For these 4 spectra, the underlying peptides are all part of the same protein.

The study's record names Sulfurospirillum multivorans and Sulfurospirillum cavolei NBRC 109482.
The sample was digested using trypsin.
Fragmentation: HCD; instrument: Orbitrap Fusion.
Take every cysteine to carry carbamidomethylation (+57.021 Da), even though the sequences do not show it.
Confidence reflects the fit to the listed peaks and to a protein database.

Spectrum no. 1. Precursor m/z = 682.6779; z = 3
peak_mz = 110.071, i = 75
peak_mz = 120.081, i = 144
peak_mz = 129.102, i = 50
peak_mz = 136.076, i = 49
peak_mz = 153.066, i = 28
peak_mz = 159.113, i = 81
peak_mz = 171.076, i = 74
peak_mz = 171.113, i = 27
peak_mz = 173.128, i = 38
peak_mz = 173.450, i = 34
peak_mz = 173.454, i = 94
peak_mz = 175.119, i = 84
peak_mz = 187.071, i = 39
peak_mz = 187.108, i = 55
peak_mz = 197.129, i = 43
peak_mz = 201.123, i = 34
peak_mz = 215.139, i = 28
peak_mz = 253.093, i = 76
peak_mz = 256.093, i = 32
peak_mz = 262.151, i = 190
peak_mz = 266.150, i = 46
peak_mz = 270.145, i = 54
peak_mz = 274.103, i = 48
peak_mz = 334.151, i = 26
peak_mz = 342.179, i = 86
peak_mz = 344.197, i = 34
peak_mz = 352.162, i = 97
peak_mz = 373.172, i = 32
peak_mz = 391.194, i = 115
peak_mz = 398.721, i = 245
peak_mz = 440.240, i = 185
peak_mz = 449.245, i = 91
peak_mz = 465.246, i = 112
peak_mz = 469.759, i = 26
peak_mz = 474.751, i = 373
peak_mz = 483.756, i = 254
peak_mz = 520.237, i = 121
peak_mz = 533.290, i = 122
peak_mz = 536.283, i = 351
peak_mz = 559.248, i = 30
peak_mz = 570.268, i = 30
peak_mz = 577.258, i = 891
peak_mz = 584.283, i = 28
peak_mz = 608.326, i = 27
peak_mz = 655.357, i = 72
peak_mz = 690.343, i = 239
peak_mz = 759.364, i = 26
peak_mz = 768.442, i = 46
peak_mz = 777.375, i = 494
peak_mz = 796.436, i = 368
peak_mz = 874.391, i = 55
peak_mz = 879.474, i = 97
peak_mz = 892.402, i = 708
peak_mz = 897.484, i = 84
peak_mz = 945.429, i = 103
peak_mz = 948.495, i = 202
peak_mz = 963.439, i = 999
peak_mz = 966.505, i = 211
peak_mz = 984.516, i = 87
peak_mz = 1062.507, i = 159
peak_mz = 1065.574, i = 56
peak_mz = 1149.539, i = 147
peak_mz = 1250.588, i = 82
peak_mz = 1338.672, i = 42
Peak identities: y(1) +R at 175.119; y(2) +S at 262.151; y(3) +E at 391.194; y(4) +E at 520.237; y(5) +G at 577.258; y(6) +L at 690.343; y(7) +S at 777.375; y(8) +D at 892.402; y(9) +A at 963.439; y(10) +V at 1062.507; y(11) +S at 1149.539; y(12) +T at 1250.588; b(2) +HD at 253.093; b(3) +V at 352.162; b(4) +I at 465.246; b(5) +A at 536.283; b(6)²⁺ +F at 342.179; b(7) +L at 796.436; b(7)²⁺ at 398.721; b(8) +T at 897.484; b(8)²⁺ at 449.245; b(9) +S at 984.516; y(5)-H2O at 559.248; y(7)-H2O at 759.364; y(8)-H2O at 874.391; y(9)-H2O at 945.429; b(3)-H2O at 334.151; b(8)-H2O at 879.474; b(8)-H2O²⁺ at 440.240; b(9)-H2O at 966.505; b(9)-H2O²⁺ at 483.756; b(10)-H2O at 1065.574; b(10)-H2O²⁺ at 533.290; b(13)-H2O at 1338.672; a(7) at 768.442; internal SV-CO at 159.113; internal VA at 171.113; internal SL-CO at 173.128; internal AD at 187.071; internal SV at 187.108; internal LT-H2O at 197.129; internal SL at 201.123; internal LT at 215.139; internal ADS-H2O at 256.093; internal ADS at 274.103; internal SVAD at 373.172; imm H at 110.071; imm F at 120.081
Best candidate: HDVIAFLTSVADSLGEESR
ID confidence: 0.99
Alternatives: none found

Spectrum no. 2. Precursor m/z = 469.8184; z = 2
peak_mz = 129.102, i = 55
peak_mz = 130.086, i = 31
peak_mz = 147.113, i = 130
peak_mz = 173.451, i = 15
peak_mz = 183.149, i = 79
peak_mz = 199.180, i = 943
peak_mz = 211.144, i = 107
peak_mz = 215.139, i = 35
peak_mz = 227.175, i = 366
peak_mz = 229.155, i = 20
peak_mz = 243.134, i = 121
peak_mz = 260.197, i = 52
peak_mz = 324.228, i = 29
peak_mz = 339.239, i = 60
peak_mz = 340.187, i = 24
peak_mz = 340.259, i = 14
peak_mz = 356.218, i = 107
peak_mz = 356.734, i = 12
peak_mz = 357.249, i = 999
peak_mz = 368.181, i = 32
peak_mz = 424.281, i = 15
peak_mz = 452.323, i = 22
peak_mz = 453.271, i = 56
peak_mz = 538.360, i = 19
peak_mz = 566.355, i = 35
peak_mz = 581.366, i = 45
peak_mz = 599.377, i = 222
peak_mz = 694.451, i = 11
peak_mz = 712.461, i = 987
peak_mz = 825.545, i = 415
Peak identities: y(1) +K at 147.113; y(2) +L at 260.197; y(3) +P at 357.249; y(5) +EL at 599.377; y(6) +L at 712.461; y(6)²⁺ at 356.734; y(7) +L at 825.545; b(2) +IL at 227.175; b(3) +L at 340.259; y(1)-H2O at 129.102; y(1)-NH3 at 130.086; y(3)-H2O at 339.239; y(4)-H2O at 452.323; y(5)-H2O at 581.366; y(6)-H2O at 694.451; a(2) at 199.180; internal LP-CO at 183.149; internal LP at 211.144; internal LE-CO at 215.139; internal LE at 243.134; internal LPL at 324.228; internal ELP at 340.187; internal LLE at 356.218; internal LELP at 453.271
Best candidate: ILLELPLK
ID confidence: 0.99
Alternatives: none found

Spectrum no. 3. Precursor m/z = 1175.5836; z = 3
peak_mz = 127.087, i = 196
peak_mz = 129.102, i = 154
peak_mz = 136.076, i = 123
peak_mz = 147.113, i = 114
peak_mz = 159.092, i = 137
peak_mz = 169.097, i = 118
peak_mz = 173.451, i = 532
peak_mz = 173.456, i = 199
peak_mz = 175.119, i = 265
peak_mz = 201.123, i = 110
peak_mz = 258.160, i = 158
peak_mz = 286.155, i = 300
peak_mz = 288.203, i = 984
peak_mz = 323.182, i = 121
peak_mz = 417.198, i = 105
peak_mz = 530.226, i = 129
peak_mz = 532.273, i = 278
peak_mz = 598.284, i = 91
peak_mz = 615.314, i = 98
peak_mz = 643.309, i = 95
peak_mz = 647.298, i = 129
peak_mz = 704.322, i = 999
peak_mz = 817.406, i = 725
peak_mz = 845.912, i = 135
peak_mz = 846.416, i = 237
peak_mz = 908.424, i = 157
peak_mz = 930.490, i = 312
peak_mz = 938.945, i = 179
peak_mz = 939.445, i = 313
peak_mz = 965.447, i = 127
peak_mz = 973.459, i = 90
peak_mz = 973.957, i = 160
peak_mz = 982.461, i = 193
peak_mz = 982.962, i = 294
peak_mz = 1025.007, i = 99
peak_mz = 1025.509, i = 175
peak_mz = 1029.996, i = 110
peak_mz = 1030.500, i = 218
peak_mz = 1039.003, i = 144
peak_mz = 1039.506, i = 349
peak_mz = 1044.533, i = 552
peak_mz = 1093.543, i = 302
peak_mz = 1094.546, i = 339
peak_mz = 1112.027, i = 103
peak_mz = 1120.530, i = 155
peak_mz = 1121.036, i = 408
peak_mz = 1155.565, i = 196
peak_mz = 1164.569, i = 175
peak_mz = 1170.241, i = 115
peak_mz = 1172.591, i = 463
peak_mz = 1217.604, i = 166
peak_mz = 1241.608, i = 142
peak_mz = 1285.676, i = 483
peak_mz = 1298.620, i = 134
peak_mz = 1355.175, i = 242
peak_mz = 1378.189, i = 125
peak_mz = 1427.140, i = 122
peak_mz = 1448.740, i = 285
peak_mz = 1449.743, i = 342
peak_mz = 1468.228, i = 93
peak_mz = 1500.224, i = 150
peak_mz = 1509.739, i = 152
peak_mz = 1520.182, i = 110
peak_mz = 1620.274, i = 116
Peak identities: y(1) +R at 175.119; y(2) +L at 288.203; y(4) +ED at 532.273; y(5) +D at 647.298; y(6) +G at 704.322; y(7) +L at 817.406; y(8) +L at 930.490; y(9) +N at 1044.533; y(10) +Q at 1172.591; y(11) +L at 1285.676; y(12) +Y at 1448.740; b(2) +VW at 286.155; b(4) +ED at 530.226; b(5) +L at 643.309; b(7) +QH at 908.424; b(8) +G at 965.447; b(9) +K at 1093.543; b(15)²⁺ at 845.912; b(17)²⁺ +GE at 938.945; b(18)²⁺ +S at 982.461; b(19)²⁺ +L at 1039.003; b(20)²⁺ +Y at 1120.530; y(10)-NH3 at 1155.565; b(18)-H2O²⁺ at 973.459; b(18)-NH3²⁺ at 973.957; b(19)-H2O²⁺ at 1029.996; b(20)-NH3²⁺ at 1112.027; a(2) at 258.160; a(5) at 615.314; internal PA at 169.097; internal SL at 201.123; internal HGK at 323.182; internal PALNSD at 598.284; imm Y at 136.076; imm W at 159.092; b(15)²⁺ 13C at 846.416; b(17)²⁺ 13C at 939.445; b(18)²⁺ 13C at 982.962; b(19)-H2O²⁺ 13C at 1030.500; b(19)²⁺ 13C at 1039.506; b(9) 13C at 1094.546; y(12) 13C at 1449.743
Best candidate: VWEDLQHGKPALNSDGESLYLQNLLGDEDLR
ID confidence: 0.99
Alternatives: none found

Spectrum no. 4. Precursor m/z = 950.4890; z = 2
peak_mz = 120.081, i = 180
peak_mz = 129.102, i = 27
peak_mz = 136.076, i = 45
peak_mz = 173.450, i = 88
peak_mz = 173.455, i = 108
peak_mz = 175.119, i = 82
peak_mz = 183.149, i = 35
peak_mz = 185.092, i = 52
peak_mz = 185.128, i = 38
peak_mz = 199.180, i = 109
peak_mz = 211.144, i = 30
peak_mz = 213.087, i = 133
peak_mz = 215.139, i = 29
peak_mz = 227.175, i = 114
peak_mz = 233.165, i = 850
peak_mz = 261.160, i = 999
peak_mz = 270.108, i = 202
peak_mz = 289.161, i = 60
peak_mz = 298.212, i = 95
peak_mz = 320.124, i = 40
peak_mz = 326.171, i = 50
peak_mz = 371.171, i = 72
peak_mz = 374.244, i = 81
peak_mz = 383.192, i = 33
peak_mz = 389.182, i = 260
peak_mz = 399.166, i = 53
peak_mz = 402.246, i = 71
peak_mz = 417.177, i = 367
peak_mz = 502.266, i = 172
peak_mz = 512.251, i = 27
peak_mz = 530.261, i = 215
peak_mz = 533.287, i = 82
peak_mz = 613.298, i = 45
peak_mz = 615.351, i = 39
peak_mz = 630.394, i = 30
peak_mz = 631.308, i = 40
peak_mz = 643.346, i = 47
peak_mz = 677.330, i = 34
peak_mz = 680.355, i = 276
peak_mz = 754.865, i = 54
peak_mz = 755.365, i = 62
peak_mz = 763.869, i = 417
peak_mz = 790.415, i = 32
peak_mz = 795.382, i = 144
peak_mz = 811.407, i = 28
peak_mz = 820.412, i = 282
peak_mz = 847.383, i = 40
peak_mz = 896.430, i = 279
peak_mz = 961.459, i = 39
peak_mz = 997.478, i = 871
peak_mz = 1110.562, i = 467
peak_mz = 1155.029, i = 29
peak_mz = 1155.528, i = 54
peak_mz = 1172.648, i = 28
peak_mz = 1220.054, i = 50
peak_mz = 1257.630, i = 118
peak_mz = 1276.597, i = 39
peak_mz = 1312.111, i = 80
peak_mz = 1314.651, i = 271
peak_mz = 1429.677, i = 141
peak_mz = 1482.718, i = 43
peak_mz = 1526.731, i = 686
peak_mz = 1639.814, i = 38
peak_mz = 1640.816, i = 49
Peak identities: y(1) +R at 175.119; y(2) +N at 289.161; y(3) +L at 402.246; y(4) +M at 533.287; y(5) +F at 680.355; y(6) +D at 795.382; y(7) +T at 896.430; y(8) +T at 997.478; y(9) +I at 1110.562; y(10) +F at 1257.630; y(11) +G at 1314.651; y(12) +D at 1429.677; y(13) +P at 1526.731; y(13)²⁺ at 763.869; y(14) +L at 1639.814; y(14)²⁺ at 820.412; b(2) +FI at 261.160; b(3) +L at 374.244; b(6) +PDG at 643.346; b(7) +F at 790.415; y(13)-H2O²⁺ at 754.865; y(14)-H2O²⁺ at 811.407; a(2) at 233.165; a(6) at 615.351; internal LP-CO at 183.149; internal PD-CO at 185.092; internal IL-CO at 199.180; internal LP at 211.144; internal PD at 213.087; internal IT at 215.139; internal IL at 227.175; internal PDG at 270.108; internal DGF at 320.124; internal LPD at 326.171; internal LPDG at 383.192; internal PDGF at 417.177; internal PDGFI at 530.261; internal PDGFIT at 631.308; imm F at 120.081; y(13)-H2O²⁺ 13C at 755.365; y(14) 13C at 1640.816
Best candidate: FILPDGFITTDFMLNR
ID confidence: 0.99
Alternatives: none found

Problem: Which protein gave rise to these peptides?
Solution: Adenylosuccinate lyase (purB1, A0AA86DWY9, Sulfurospirillum multivorans).

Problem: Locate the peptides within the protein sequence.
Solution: HDVIAFLTSVADSLGEESR (68-86), FILPDGFITTDFMLNR (311-326), ILLELPLK (357-364), VWEDLQHGKPALNSDGESLYLQNLLGDEDLR (382-412).

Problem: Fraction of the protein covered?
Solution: 74/442 residues (17%).